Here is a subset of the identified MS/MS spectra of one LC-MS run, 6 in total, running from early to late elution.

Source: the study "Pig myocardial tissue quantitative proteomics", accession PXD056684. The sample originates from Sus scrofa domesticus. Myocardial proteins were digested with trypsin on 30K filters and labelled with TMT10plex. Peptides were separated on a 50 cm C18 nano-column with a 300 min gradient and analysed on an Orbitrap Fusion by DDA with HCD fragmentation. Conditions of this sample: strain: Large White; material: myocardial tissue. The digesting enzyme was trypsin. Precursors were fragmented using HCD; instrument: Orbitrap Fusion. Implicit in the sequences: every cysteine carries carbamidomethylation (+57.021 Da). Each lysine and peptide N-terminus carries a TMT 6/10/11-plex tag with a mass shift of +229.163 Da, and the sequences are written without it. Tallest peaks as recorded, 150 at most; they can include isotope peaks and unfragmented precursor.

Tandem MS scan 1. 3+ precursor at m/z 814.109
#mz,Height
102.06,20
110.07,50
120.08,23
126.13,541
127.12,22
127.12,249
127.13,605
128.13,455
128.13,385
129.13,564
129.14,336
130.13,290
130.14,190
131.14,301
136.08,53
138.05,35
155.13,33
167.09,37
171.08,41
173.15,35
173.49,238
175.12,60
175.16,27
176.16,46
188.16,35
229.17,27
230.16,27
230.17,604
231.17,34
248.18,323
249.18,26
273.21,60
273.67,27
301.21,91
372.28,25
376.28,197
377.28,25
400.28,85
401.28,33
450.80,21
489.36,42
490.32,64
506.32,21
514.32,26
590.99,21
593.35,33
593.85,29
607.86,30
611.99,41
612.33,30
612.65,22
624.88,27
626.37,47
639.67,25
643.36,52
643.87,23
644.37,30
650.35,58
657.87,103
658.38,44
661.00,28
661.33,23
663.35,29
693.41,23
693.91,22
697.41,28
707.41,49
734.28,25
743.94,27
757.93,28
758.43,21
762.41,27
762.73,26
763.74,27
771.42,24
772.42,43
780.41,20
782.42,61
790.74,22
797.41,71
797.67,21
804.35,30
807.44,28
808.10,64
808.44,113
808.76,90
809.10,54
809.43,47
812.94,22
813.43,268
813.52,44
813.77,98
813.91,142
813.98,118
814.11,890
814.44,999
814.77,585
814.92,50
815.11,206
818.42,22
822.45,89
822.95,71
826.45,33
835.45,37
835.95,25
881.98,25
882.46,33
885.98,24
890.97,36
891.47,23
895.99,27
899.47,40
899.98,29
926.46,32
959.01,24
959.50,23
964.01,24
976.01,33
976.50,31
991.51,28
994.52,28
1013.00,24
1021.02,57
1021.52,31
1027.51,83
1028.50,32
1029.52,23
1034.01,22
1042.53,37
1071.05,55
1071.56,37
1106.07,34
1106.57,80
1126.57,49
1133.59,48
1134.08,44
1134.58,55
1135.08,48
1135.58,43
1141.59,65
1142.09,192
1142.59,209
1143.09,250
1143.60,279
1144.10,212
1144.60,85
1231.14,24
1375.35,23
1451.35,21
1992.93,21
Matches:
  AVNEQGKEVTEFCNK	99%
Interpreted peaks:
376.28 y1
490.32 y2
650.35 y3
797.41 y4
926.46 y5
1027.51 y6
1126.57 y7
835.45 y10(2+)
899.47 y11(2+)
1021.02 y13(2+)
301.21 b1
400.28 b2
514.32 b3
643.36 b4
771.42 b5
593.35 b7(2+)
657.87 b8(2+)
707.41 b9(2+)
757.93 b10(2+)
822.45 b11(2+)
895.99 b12(2+)
976.01 b13(2+)
826.45 y10-H2O(2+)
890.97 y11-NH3(2+)
273.21 a1
372.28 a2
808.10 precursor-H2O(3+)
808.44 precursor-NH3(3+)
814.11 precursor(3+)
102.06 imm. E
120.08 imm. F
230.17 whole tag
126.13 reporter
127.12 reporter
127.12 reporter
127.13 reporter
128.13 reporter
128.13 reporter
129.13 reporter
129.14 reporter
130.13 reporter
130.14 reporter
131.14 reporter
231.17 whole tag isotope
377.28 y1 isotope
401.28 b2 isotope
658.38 b8(2+) isotope
758.43 b10(2+) isotope
814.44 precursor(3+) isotope
814.77 precursor(3+) 2nd isotope
815.11 precursor(3+) 3rd isotope
822.95 b11(2+) isotope
835.95 y10(2+) isotope
891.47 y11-NH3(2+) isotope
899.98 y11(2+) isotope
976.50 b13(2+) isotope
1021.52 y13(2+) isotope

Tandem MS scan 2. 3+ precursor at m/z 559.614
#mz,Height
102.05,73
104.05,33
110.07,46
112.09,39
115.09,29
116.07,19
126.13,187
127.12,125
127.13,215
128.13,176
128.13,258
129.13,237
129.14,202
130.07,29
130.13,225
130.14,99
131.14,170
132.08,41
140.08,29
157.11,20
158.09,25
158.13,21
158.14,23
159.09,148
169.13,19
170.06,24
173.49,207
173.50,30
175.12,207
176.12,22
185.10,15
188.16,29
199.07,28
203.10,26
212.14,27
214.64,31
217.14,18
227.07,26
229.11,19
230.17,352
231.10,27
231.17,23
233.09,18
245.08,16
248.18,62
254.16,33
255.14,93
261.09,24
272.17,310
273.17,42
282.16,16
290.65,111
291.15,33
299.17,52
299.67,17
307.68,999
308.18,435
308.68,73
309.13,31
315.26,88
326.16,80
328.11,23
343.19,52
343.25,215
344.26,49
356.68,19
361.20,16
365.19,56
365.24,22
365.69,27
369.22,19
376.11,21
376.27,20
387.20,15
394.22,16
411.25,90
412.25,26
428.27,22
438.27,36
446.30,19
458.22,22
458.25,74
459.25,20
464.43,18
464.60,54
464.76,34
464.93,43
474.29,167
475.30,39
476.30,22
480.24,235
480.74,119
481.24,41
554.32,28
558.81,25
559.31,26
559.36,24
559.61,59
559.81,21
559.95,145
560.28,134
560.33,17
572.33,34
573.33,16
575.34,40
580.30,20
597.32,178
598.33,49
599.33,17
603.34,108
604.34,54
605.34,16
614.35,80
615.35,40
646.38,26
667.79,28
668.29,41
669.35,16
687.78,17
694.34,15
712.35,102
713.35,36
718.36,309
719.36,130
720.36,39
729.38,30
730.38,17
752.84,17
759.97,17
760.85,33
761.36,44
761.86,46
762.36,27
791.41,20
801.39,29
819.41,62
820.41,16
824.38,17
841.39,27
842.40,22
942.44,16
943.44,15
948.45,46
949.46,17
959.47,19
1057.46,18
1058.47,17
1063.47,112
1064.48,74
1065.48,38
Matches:
  LMEDTEDWRPR	99%
Interpreted peaks:
175.12 y1
272.17 y2
428.27 y3
214.64 y3(2+)
614.35 y4
307.68 y4(2+)
729.38 y5
365.19 y5(2+)
959.47 y7
480.24 y7(2+)
667.79 y10(2+)
343.25 b1
474.29 b2
603.34 b3
718.36 b4
819.41 b5
948.45 b6
1063.47 b7
157.11 y1-H2O
158.09 y1-NH3
254.16 y2-H2O
255.14 y2-NH3
411.25 y3-NH3
597.32 y4-NH3
299.17 y4-NH3(2+)
712.35 y5-NH3
356.68 y5-NH3(2+)
841.39 y6-NH3
942.44 y7-NH3
801.39 b5-H2O
315.26 a1
446.30 a2
575.34 a3
791.41 a5
559.61 precursor(3+)
203.10 int(TE-CO)
227.07 int(ED-H2O)
231.10 int(TE)
233.09 int(ME-CO)
245.08 int(ED)
261.09 int(ME)
343.19 int(WR)
376.11 int(MED)
102.05 imm. E
104.05 imm. M
112.09 imm. R-NH3
159.09 imm. W
230.17 whole tag
126.13 reporter
127.12 reporter
127.13 reporter
128.13 reporter
128.13 reporter
129.13 reporter
129.14 reporter
130.13 reporter
130.14 reporter
131.14 reporter
176.12 y1 isotope
231.17 whole tag isotope
273.17 y2 isotope
299.67 y4-NH3(2+) isotope
308.18 y4(2+) isotope
308.68 y4(2+) 2nd isotope
344.26 b1 isotope
365.69 y5(2+) isotope
412.25 y3-NH3 isotope
475.30 b2 isotope
476.30 b2 2nd isotope
480.74 y7(2+) isotope
481.24 y7(2+) 2nd isotope
598.33 y4-NH3 isotope
599.33 y4-NH3 2nd isotope
604.34 b3 isotope
605.34 b3 2nd isotope
615.35 y4 isotope
668.29 y10(2+) isotope
713.35 y5-NH3 isotope
719.36 b4 isotope
720.36 b4 2nd isotope
730.38 y5 isotope
820.41 b5 isotope
842.40 y6-NH3 isotope
943.44 y7-NH3 isotope
949.46 b6 isotope
1064.48 b7 isotope
1065.48 b7 2nd isotope

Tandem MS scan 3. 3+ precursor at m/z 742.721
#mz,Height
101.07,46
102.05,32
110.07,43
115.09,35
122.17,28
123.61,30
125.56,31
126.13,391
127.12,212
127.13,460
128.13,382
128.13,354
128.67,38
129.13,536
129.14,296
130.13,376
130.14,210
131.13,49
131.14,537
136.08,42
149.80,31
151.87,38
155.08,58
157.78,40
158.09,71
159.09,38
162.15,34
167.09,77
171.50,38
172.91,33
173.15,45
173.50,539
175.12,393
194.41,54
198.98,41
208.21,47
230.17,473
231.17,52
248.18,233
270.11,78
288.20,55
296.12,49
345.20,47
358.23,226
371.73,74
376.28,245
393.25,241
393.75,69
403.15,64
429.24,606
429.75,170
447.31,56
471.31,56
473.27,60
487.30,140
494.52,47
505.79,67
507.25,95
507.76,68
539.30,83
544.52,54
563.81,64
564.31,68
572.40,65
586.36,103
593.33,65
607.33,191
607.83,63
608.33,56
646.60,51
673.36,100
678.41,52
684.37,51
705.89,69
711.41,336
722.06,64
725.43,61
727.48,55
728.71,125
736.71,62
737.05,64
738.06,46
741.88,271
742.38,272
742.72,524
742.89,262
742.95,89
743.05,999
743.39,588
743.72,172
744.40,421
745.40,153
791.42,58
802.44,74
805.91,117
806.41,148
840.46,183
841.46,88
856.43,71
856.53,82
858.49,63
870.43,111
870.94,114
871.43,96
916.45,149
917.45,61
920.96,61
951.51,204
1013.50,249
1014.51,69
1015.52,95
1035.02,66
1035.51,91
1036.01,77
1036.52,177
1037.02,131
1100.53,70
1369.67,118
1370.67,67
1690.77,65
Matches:
  GWLRDPTASPGDAGEQAIR	99%
Interpreted peaks:
175.12 y1
288.20 y2
487.30 y4
673.36 y6
916.45 y9
1013.50 y10
507.25 y10(2+)
1100.53 y11
1369.67 y14
473.27 b2
586.36 b3
371.73 b4(2+)
429.24 b5(2+)
563.81 b8(2+)
607.33 b9(2+)
684.37 b11(2+)
805.91 b14(2+)
870.43 b15(2+)
158.09 y1-NH3
725.43 b4-NH3
840.46 b5-NH3
736.71 precursor-H2O(3+)
742.72 precursor(3+)
270.11 int(PGD)
101.07 imm. Q
102.05 imm. E
159.09 imm. W
230.17 whole tag
126.13 reporter
127.12 reporter
127.13 reporter
128.13 reporter
128.13 reporter
129.13 reporter
129.14 reporter
130.13 reporter
130.14 reporter
131.13 reporter
131.14 reporter
231.17 whole tag isotope
429.75 b5(2+) isotope
507.76 y10(2+) isotope
564.31 b8(2+) isotope
607.83 b9(2+) isotope
608.33 b9(2+) 2nd isotope
737.05 precursor-H2O(3+) isotope
743.05 precursor(3+) isotope
743.39 precursor(3+) 2nd isotope
743.72 precursor(3+) 3rd isotope
806.41 b14(2+) isotope
841.46 b5-NH3 isotope
870.94 b15(2+) isotope
871.43 b15(2+) 2nd isotope
917.45 y9 isotope
1014.51 y10 isotope
1370.67 y14 isotope

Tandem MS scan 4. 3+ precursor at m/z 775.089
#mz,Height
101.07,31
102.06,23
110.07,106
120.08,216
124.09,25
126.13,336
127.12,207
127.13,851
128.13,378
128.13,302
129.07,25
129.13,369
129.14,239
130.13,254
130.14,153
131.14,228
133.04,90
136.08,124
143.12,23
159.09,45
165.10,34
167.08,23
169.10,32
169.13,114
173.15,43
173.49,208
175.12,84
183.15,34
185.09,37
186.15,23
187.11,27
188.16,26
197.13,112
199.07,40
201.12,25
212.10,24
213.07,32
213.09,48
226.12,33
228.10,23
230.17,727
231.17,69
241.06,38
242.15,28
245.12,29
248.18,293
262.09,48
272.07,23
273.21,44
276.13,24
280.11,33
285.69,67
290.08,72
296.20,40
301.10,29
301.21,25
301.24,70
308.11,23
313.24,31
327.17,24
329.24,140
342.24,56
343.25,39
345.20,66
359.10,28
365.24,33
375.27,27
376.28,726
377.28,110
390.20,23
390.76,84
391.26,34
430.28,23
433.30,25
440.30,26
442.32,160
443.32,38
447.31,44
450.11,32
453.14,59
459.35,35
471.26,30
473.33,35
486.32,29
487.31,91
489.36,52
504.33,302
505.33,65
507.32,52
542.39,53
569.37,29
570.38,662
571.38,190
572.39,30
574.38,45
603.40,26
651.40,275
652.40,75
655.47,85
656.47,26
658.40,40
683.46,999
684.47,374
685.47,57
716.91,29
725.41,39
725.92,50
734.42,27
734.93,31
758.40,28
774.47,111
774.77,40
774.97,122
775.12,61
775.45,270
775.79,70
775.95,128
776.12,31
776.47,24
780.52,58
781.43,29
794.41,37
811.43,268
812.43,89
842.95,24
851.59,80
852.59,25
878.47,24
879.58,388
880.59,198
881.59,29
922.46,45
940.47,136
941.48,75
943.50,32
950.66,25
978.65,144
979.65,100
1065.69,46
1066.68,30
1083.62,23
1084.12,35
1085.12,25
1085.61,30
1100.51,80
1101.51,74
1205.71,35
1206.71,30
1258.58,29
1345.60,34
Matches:
  VLQLPVVSGTCECFQK	99%
Interpreted peaks:
376.28 y1
504.33 y2
651.40 y3
811.43 y4
940.47 y5
1100.51 y6
1258.58 y8
1345.60 y9
329.24 b1
442.32 b2
570.38 b3
683.46 b4
780.52 b5
879.58 b6
978.65 b7
1065.69 b8
486.32 y2-H2O
487.31 y2-NH3
794.41 y4-NH3
922.46 y5-H2O
301.24 a1
542.39 a3
655.47 a4
851.59 a6
950.66 a7
169.10 int(VS-H2O)
169.13 int(PV-CO)
187.11 int(VS)
197.13 int(PV)
242.15 int(LQ)
262.09 int(TC)
272.07 int(CE-H2O)
276.13 int(FQ)
280.11 int(CF-CO)
290.08 int(CE)
296.20 int(PVV)
308.11 int(CF)
450.11 int(CEC)
101.07 imm. Q
102.06 imm. E
120.08 imm. F
133.04 imm. C(cam)
230.17 whole tag
126.13 reporter
127.12 reporter
127.13 reporter
128.13 reporter
128.13 reporter
129.13 reporter
129.14 reporter
130.13 reporter
130.14 reporter
131.14 reporter
231.17 whole tag isotope
377.28 y1 isotope
443.32 b2 isotope
505.33 y2 isotope
571.38 b3 isotope
572.39 b3 2nd isotope
652.40 y3 isotope
656.47 a4 isotope
684.47 b4 isotope
685.47 b4 2nd isotope
812.43 y4 isotope
852.59 a6 isotope
880.59 b6 isotope
881.59 b6 2nd isotope
941.48 y5 isotope
979.65 b7 isotope
1101.51 y6 isotope

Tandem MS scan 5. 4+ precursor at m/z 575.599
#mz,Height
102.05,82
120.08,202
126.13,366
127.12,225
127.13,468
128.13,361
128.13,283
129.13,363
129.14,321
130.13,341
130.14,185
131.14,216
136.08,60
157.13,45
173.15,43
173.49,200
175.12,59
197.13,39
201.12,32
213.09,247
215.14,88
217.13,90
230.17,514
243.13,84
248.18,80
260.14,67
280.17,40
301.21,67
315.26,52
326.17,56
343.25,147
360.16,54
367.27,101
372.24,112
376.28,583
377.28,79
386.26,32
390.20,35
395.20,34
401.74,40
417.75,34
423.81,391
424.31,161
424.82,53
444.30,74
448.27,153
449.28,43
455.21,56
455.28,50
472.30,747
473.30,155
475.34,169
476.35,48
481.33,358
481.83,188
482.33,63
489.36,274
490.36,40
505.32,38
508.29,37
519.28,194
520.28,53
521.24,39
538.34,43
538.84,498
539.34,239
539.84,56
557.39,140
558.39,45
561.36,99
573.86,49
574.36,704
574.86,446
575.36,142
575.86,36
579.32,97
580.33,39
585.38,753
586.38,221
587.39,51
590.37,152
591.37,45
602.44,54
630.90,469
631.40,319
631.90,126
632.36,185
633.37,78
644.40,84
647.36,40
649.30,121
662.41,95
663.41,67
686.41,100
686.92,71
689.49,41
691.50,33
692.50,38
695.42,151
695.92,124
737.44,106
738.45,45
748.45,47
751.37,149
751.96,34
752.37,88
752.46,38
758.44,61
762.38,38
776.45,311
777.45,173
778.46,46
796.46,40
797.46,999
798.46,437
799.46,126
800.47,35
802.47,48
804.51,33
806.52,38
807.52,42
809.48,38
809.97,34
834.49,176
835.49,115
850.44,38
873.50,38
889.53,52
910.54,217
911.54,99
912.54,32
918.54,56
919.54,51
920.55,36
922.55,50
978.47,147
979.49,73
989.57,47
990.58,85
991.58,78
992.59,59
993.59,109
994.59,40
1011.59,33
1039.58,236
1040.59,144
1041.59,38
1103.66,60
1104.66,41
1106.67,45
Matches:
  LEIPDLELADDLKK	99%
Interpreted peaks:
376.28 y1
367.27 y2(2+)
423.81 y3(2+)
481.33 y4(2+)
538.84 y5(2+)
630.90 y7(2+)
695.42 y8(2+)
751.96 y9(2+)
809.48 y10(2+)
343.25 b1
472.30 b2
585.38 b3
797.46 b5
910.54 b6
1039.58 b7
686.41 y8-H2O(2+)
315.26 a1
444.30 a2
557.39 a3
1011.59 a7
213.09 int(PD)
215.14 int(EI-CO)
243.13 int(EI)
326.17 int(IPD)
455.21 int(EIPD)
102.05 imm. E
230.17 whole tag
126.13 reporter
127.12 reporter
127.13 reporter
128.13 reporter
128.13 reporter
129.13 reporter
129.14 reporter
130.13 reporter
130.14 reporter
131.14 reporter
377.28 y1 isotope
424.31 y3(2+) isotope
424.82 y3(2+) 2nd isotope
473.30 b2 isotope
481.83 y4(2+) isotope
482.33 y4(2+) 2nd isotope
539.34 y5(2+) isotope
539.84 y5(2+) 2nd isotope
558.39 a3 isotope
586.38 b3 isotope
587.39 b3 2nd isotope
631.40 y7(2+) isotope
631.90 y7(2+) 2nd isotope
686.92 y8-H2O(2+) isotope
695.92 y8(2+) isotope
752.46 y9(2+) isotope
798.46 b5 isotope
799.46 b5 2nd isotope
800.47 b5 3rd isotope
809.97 y10(2+) isotope
911.54 b6 isotope
912.54 b6 2nd isotope
1040.59 b7 isotope
1041.59 b7 2nd isotope

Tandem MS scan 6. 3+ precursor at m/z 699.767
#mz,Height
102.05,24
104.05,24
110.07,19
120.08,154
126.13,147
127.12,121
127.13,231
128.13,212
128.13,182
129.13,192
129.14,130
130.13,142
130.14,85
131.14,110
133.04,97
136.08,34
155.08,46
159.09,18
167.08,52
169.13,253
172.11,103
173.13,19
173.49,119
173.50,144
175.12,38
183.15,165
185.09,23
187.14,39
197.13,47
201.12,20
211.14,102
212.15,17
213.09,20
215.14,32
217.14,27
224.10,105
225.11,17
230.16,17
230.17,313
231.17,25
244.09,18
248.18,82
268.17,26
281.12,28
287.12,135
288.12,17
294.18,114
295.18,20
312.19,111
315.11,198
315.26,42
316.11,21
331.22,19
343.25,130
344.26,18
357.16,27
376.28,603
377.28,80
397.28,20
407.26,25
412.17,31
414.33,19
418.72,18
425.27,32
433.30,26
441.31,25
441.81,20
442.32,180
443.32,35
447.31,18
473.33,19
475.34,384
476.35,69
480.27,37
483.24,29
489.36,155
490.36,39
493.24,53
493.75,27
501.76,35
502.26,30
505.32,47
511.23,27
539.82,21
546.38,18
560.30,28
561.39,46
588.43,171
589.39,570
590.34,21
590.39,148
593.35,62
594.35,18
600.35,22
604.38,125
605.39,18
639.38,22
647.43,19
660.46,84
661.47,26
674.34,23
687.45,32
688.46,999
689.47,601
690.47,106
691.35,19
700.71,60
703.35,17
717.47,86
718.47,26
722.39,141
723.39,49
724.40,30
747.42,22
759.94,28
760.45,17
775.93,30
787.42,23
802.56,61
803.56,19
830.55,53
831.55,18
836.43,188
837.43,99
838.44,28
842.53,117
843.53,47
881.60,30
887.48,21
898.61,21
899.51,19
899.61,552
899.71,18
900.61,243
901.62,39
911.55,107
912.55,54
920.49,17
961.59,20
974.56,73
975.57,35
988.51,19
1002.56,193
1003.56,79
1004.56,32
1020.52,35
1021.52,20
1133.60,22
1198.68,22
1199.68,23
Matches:
  IVFVPGCPVPLTIVK	99%
Interpreted peaks:
376.28 y1
475.34 y2
588.43 y3
802.56 y5
899.61 y6
343.25 b1
442.32 b2
589.39 b3
688.46 b4
842.53 b6
1002.56 b7
1198.68 b9
881.60 y6-H2O
441.31 y6-H2O(2+)
315.26 a1
414.33 a2
561.39 a3
660.46 a4
974.56 a7
155.08 int(PG)
169.13 int(VP-CO)
183.15 int(PL-CO)
187.14 int(LT-CO)
197.13 int(VP)
211.14 int(PL)
215.14 int(LT)
294.18 int(PVP)
312.19 int(PLT)
315.11 int(PGC)
357.16 int(CPV)
407.26 int(PVPL)
412.17 int(PGCP)
425.27 int(PLTI)
511.23 int(PGCPV)
120.08 imm. F
133.04 imm. C(cam)
230.17 whole tag
126.13 reporter
127.12 reporter
127.13 reporter
128.13 reporter
128.13 reporter
129.13 reporter
129.14 reporter
130.13 reporter
130.14 reporter
131.14 reporter
212.15 int(PL) isotope
231.17 whole tag isotope
295.18 int(PVP) isotope
316.11 int(PGC) isotope
344.26 b1 isotope
377.28 y1 isotope
441.81 y6-H2O(2+) isotope
443.32 b2 isotope
476.35 y2 isotope
590.39 b3 isotope
661.47 a4 isotope
689.47 b4 isotope
690.47 b4 2nd isotope
803.56 y5 isotope
843.53 b6 isotope
900.61 y6 isotope
901.62 y6 2nd isotope
975.57 a7 isotope
1003.56 b7 isotope
1004.56 b7 2nd isotope
1199.68 b9 isotope
Likely also present: SYLENPSLMLLDLK, charge 3, m/z 698.74; its peaks: b2 480.27, y2 489.36, b3 593.35, y3 604.38, y4 717.47, b4 722.39, y5 830.55, b5 836.43, y6 961.59, b7 1020.52, b8 1133.60